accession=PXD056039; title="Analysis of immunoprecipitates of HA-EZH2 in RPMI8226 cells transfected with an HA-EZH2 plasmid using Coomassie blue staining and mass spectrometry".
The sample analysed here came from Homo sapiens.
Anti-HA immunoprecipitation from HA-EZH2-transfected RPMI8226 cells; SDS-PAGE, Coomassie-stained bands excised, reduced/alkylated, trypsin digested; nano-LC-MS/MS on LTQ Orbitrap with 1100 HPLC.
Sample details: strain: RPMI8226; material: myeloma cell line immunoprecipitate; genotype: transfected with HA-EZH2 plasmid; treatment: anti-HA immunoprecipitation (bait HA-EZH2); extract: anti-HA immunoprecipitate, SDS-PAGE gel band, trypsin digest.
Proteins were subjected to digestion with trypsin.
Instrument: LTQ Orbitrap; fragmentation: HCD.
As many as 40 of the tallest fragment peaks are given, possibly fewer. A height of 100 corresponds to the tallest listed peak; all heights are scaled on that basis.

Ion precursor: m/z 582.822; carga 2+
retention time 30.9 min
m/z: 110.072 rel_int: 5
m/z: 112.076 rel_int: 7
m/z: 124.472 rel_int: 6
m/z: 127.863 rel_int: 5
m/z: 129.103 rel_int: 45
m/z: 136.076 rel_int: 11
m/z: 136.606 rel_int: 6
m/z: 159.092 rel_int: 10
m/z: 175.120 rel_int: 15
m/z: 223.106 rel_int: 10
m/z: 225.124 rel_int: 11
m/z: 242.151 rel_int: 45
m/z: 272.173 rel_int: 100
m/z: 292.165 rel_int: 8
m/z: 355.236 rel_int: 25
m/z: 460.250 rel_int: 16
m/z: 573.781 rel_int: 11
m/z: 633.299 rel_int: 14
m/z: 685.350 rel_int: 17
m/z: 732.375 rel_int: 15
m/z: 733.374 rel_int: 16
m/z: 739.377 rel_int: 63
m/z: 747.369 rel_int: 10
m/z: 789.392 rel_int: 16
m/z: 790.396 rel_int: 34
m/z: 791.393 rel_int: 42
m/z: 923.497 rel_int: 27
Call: LQLAPSPADPR [high]
Modified residues: none
Formula: C51H85N15O16
Calculated mass: 1163.6299 Da
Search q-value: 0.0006
Precursor neutral mass: 1163.629 Da
Peak identities:
272.173  y_2
739.377  y_7
242.151  b_2
923.497  y_9
355.236  b_3
175.120  y_1
225.124  b_2-NH3